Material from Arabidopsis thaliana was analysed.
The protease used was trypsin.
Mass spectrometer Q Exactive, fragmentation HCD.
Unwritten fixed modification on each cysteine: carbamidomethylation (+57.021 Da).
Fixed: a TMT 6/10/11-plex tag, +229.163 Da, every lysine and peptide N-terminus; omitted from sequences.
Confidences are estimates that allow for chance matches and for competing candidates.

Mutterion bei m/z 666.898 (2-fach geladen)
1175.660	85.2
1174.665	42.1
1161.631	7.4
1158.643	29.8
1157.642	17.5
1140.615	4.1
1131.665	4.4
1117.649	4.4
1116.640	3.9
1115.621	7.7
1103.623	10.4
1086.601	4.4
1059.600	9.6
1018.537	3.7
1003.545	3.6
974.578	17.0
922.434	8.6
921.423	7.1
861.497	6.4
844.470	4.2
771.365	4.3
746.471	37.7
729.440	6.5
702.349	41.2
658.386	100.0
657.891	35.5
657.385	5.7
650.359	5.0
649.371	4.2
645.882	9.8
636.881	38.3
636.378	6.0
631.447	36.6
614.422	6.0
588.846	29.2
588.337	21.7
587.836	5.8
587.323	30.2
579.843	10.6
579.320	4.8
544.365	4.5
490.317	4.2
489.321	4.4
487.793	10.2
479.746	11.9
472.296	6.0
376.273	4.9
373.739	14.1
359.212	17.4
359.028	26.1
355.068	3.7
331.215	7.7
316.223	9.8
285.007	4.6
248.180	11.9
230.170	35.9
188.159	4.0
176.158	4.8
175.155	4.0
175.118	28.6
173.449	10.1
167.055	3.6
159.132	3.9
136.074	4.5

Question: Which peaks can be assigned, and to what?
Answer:
  175.118 y1 +R
  631.447 y3 +KV
  746.471 y4 +D
  373.739 y4++
  861.497 y5 +D
  974.578 y6 +L
  487.793 y6++
  359.212 b1 +E
  472.296 b2 +L
  587.323 b3 +D
  702.349 b4 +D
  1059.600 b5 +K
  579.843 b6++ +V
  614.422 y3-NH3
  729.440 y4-NH3
  844.470 y5-NH3
  331.215 a1
  657.891 parent-H2O++
  658.386 parent-NH3++
  230.170 tag ion

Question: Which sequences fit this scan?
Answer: ELDDKVR
Posterior probability: 99%

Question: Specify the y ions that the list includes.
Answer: y1, y3, y4, y5 and y6.

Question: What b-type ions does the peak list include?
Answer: b1, b2, b3, b4, b5 and b6.

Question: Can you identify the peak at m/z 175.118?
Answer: Identity of m/z 175.118: y1 - the last residue (R), charge 1+.

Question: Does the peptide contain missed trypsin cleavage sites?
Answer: Number missed: 1, directly after K5.